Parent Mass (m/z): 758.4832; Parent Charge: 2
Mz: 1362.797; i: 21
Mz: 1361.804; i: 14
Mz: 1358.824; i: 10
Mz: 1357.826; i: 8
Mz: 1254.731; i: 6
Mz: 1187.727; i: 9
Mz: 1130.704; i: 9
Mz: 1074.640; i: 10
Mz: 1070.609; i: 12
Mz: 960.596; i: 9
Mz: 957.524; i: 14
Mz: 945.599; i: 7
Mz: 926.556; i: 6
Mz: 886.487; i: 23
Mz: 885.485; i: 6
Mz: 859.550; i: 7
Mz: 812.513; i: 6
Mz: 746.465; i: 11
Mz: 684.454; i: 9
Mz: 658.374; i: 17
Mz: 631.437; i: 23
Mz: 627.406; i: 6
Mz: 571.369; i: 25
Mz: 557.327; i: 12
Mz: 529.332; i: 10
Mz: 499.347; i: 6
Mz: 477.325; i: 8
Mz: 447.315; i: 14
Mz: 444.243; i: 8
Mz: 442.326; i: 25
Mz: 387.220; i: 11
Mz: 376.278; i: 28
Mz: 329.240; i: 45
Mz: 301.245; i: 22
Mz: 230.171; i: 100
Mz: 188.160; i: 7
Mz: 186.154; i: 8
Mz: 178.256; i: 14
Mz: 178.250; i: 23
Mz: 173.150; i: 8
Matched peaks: y1 = 376.278; y2 = 477.325; y6 = 945.599; y7 = 1074.640; y8 = 1187.727; b1 = 329.240; b2 = 442.326; b3 = 571.369; b4 = 684.454; b5 = 812.513; b6 = 926.556; a1 = 301.245; cleaved tag = 230.171
Putative peptide: [+229.1629]-VIEIQNLTK[+229.1629], probability 99%
Chemical formula: C63[13C]8H124N14[15N]2O19
Theoretical neutral mass: 1514.9438 Da
Precursor mass error: +5.3 ppm
Intensity explained: 49%
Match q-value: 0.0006
Organism: Desulfitobacterium hafniense
Observed mass: 1514.952 Da
Stretches of unproven order: none

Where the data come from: Organism(s): Desulfitobacterium hafniense DCB-2. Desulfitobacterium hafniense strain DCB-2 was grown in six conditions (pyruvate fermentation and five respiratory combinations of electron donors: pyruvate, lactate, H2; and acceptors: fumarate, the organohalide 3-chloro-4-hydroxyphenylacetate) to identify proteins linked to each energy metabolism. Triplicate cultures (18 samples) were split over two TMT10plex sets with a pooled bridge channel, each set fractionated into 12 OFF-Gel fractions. Experimental condition: strain: DCB-2; material: cells; extract: OFF-Gel peptide fraction; fraction: 06. The protein sample was treated with trypsin for digestion. Instrument and fragmentation method: Orbitrap Fusion Lumos, HCD.